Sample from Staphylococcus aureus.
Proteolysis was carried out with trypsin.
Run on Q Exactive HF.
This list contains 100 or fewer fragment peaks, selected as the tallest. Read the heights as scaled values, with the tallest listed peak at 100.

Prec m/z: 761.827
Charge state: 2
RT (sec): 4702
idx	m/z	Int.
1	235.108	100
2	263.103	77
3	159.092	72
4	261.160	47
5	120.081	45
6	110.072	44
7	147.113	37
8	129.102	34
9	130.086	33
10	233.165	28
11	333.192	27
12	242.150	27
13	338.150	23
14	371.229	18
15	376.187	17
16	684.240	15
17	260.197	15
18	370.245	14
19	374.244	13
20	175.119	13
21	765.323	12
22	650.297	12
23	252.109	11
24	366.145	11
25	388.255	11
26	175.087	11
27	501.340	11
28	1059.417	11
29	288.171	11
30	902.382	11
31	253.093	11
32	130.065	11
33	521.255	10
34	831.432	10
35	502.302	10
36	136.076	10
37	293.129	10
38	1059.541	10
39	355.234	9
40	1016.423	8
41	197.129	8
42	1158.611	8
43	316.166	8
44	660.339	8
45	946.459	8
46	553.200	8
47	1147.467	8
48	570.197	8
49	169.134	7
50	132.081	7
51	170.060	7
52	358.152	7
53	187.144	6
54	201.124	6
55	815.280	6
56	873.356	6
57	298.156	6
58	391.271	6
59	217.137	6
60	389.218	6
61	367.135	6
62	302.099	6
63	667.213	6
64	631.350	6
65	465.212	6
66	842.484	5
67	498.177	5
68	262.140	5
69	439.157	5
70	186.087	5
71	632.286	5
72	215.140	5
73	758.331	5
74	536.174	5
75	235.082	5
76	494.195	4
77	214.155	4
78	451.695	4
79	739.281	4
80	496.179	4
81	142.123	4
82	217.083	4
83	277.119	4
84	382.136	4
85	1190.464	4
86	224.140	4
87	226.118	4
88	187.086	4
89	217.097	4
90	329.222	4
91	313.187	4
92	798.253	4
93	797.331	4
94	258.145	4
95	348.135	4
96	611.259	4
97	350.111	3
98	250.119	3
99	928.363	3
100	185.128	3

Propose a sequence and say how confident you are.
DFLMNHDEGMWK
Assignment confidence: 0.99
Next best: n/a

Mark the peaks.
147.113 y1 +K | 333.192 y2 +W | 521.255 y4 +GM | 650.297 y5 +E | 765.323 y6 +D | 902.382 y7 +H | 451.695 y7 2+ | 1016.423 y8 +N | 1147.467 y9 +M | 263.103 b2 +DF | 376.187 b3 +L | 758.331 b6 +MNH | 873.356 b7 +D | 1059.417 b9 +EG | 1190.464 b10 +M | 129.102 y1-H2O | 130.086 y1-NH3 | 316.166 y2-NH3 | 632.286 y5-H2O | 235.108 a2 | 233.165 internal FL-CO | 252.109 internal NH | 253.093 internal HD | 261.160 internal FL | 302.099 internal DEG | 367.135 internal NHD | 382.136 internal HDE | 439.157 internal HDEG | 496.179 internal NHDE | 498.177 internal MNHD | 110.072 H immonium | 120.081 F immonium | 159.092 W immonium